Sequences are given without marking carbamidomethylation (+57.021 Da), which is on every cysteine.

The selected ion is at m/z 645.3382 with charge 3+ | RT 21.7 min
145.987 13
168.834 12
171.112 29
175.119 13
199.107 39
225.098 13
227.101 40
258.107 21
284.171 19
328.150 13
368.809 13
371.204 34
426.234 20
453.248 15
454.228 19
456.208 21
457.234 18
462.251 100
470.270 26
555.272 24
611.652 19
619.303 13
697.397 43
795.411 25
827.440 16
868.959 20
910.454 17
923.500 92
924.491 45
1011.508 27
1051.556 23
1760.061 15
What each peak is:
y2 +HK	284.171
y3 +S	371.204
y4 +V	470.270
y6 +NL	697.397
y8 +PE	923.500
y8^2	462.251
y10 +GA	1051.556
y17^3	611.652
b2 +TP	199.107
b3 +E	328.150
b4 +Q	456.208
b5 +V	555.272
b10	1011.508
b12^2 +PE	619.303
y4-NH3	453.248
y15-NH3^2	795.411
a2	171.112
internal SH	225.098
internal PE	227.101
internal EQ	258.107
internal PEQV	454.228
ID: TPEQVKAEGAPENLVSHK
Reliability: 0.99
Modifications: none
Elemental formula: C83H136N24O29
Calculated mass: 1932.9905 Da
Error: +1.2 ppm
Intensity explained: 76%
Bond coverage: 11 of 17
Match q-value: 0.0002
Protein: Glucose-6-phosphate isomerase (ASPBRDRAFT_43188, A0A1L9UJF7)
Protein's organism: Aspergillus brasiliensis
Precursor neutral mass: 1932.993 Da

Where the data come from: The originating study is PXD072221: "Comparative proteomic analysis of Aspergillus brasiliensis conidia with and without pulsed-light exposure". The sample under study is from Aspergillus brasiliensis CBS 101740. Recorded for this sample: strain: CBS 101740; material: conidia; treatment: pulsed light; dose: 1.24 J/cm2. For digestion, trypsin was used. Instrument for these spectra: Q Exactive HF.